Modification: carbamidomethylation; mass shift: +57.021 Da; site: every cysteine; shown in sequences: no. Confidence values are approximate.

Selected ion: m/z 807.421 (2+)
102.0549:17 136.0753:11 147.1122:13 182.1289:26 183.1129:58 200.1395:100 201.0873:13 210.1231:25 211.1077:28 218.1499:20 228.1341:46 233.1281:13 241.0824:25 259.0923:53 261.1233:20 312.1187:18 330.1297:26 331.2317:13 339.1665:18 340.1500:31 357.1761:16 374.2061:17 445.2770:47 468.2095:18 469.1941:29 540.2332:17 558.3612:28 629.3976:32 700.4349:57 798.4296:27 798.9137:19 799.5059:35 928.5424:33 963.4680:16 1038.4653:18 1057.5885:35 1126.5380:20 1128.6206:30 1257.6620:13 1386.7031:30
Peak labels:
  102.0549 E immonium
  147.1122 y_1
  200.1395 a_2
  201.0873 EA internal
  210.1231 b_2-H2O
  211.1077 b_2-NH3
  218.1499 y_2
  228.1341 b_2
  241.0824 EE-H2O internal
  259.0923 EE internal
  312.1187 EEA-H2O internal
  330.1297 EEA internal
  331.2317 y_3
  339.1665 b_3-H2O
  340.1500 b_3-NH3
  357.1761 b_3
  445.2770 y_4
  468.2095 b_4-H2O
  469.1941 b_4-NH3
  540.2332 b_5-NH3
  558.3612 y_5
  629.3976 y_6
  700.4349 y_7
  798.9137 p-NH3++
  799.5059 y_8
  928.5424 y_9
  1038.4653 b_10-H2O
  1057.5885 y_10
  1128.6206 y_11
  1257.6620 y_12
  1386.7031 y_13
Putative peptide: QVEEAEEVAAINLAK
P(correct): 0.99
Alternative assignments: none found
Modified residues: none
Formula: C69H116N18O26
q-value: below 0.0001
Neutral mass: 1612.827 Da
Order taken from the database: Q1-V2

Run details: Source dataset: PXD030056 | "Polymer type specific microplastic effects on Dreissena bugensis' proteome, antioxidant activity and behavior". The sample is from Dreissena rostriformis bugensis. Experimental condition: material: digestive gland. Digestion was done with trypsin. The mass spectrometer used for acquisition was Q Exactive HF-X.